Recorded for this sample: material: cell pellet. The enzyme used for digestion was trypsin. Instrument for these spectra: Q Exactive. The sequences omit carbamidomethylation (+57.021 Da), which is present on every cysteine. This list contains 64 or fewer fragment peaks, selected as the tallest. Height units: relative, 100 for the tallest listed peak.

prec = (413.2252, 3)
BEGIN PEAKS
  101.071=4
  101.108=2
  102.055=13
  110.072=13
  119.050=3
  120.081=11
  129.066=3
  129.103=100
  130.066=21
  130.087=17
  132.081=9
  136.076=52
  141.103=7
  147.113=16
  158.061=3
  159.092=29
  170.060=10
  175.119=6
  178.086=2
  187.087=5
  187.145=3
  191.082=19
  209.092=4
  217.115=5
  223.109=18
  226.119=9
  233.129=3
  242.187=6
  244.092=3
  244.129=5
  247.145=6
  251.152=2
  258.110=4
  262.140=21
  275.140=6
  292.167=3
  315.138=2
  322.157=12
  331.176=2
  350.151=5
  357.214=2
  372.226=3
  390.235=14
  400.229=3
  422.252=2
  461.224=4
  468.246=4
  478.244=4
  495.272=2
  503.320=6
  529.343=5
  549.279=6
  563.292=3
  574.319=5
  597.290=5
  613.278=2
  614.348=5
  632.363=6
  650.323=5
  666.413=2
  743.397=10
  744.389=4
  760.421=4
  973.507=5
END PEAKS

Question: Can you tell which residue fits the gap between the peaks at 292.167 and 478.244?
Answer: That is a gap of 186.077, so it matches tryptophan (W) (residue mass 186.079).

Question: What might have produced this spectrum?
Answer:
#1 KYWQELKDK - high, 99%

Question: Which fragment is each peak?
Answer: 129.103: y1-H2O; 136.076: immonium Y; 159.092: immonium W; 262.140: y2; 130.087: y1-NH3; 147.113: y1; 390.235: y3; 102.055: immonium E; 743.397: y6-NH3; 503.320: y4; 632.363: y5; 275.140: b2-NH3; 244.129: y2-H2O; 614.348: y5-H2O; 101.071: immonium Q; 760.421: y6; 461.224: b3-NH3; 478.244: b3; 372.226: y3-H2O; 292.167: b2; 357.214: int. LKD; 101.108: a1

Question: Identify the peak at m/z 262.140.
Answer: The peak at m/z 262.140 comes from y2, that is, the last 2 residues (DK), charge 1+.

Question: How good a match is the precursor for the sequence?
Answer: The error is +2.8 ppm relative to the theoretical m/z of 413.2240.